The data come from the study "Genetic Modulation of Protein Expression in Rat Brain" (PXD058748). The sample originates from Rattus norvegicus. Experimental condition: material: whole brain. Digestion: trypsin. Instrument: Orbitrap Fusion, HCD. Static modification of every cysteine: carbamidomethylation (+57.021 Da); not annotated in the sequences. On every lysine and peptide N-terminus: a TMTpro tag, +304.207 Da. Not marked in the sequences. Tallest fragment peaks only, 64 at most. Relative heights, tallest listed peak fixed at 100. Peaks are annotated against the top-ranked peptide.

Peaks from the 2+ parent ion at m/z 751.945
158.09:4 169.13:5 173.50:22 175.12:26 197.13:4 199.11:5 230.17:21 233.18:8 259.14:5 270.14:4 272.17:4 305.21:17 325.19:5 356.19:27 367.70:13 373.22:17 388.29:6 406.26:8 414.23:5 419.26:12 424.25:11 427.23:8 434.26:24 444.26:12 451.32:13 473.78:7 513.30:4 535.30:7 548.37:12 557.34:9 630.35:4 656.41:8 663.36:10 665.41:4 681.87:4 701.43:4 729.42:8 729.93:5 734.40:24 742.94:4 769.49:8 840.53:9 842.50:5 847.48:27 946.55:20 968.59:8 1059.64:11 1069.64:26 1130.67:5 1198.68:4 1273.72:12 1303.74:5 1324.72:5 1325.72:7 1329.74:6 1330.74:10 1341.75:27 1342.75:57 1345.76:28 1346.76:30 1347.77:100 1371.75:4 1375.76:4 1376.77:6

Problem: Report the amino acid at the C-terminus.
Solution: Arginine [R].

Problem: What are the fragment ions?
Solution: 175.12 -> y1; 373.22 -> y3; 444.26 -> y4; 557.34 -> y5; 656.41 -> y6; 769.49 -> y7; 840.53 -> y8; 968.59 -> y9; 1069.64 -> y10; 434.26 -> b1; 535.30 -> b2; 663.36 -> b3; 734.40 -> b4; 847.48 -> b5; 946.55 -> b6; 1059.64 -> b7; 1130.67 -> b8; 158.09 -> y1-NH3; 259.14 -> y2-NH3; 356.19 -> y3-NH3; 427.23 -> y4-NH3; 406.26 -> a1; 742.94 -> precursor-H2O^2; 270.14 -> internal APT; 414.23 -> internal TQAL; 305.21 -> tag ion

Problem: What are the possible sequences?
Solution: ETQALVLAPTR
Probability correct: 99%

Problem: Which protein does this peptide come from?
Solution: Eukaryotic initiation factor 4A-II (Eif4a2, Q5RKI1), residues 101 to 111.

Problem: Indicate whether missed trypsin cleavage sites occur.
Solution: Count: 0.